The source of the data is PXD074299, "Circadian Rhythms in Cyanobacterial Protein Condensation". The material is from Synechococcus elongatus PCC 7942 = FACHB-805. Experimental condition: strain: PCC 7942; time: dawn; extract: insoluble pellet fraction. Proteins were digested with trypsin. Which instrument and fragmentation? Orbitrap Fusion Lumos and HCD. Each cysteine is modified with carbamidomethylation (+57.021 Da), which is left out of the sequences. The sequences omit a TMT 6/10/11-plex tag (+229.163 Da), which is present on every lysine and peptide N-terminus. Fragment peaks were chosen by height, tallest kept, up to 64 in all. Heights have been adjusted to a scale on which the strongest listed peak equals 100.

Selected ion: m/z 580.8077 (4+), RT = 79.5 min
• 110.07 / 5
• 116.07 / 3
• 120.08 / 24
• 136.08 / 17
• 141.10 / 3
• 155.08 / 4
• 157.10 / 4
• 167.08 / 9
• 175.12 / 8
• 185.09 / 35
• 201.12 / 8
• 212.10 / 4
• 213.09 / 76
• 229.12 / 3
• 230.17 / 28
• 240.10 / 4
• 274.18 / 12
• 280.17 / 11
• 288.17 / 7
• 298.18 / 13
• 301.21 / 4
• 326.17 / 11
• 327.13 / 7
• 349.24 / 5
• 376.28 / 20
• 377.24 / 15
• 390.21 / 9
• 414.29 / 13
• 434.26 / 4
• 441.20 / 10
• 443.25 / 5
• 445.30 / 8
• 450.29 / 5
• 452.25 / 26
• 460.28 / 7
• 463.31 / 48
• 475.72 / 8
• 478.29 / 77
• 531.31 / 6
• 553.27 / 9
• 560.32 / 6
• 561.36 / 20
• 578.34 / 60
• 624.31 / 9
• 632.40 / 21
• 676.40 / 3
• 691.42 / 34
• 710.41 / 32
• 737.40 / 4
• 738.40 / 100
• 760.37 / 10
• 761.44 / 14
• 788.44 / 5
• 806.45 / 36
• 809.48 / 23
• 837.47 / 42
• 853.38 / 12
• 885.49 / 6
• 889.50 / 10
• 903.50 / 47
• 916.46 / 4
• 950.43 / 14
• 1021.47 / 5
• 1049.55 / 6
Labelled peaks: imm(F) at 120.08 | imm(Y) at 136.08 | y1 at 175.12 | intact tag at 230.17 | b1 at 301.21 | y3 at 390.21 | b2 at 414.29 | y9^2 at 475.72 | y4 at 553.27 | b3 at 561.36 | y5 at 624.31 | b4 at 632.40 | b5 at 761.44 | y8 at 853.38 | b6 at 889.50 | y9 at 950.43 | y10 at 1021.47
Candidate peptides:
1) ALFAEQPSLIAPGGN(deam)AYTNR (0.95)
Mods: deamidation on N15; Theoretical neutral mass: 2319.2062 Da; Mass error: -1.9 ppm; Bonds covered: 13 of 19; Protein: C-phycocyanin beta subunit (cpcB1, P06539); Species: Synechococcus elongatus; Precursor neutral mass: 2319.202 Da; Residues whose order the peaks leave open: P7-I10, G13-N15, T18-N19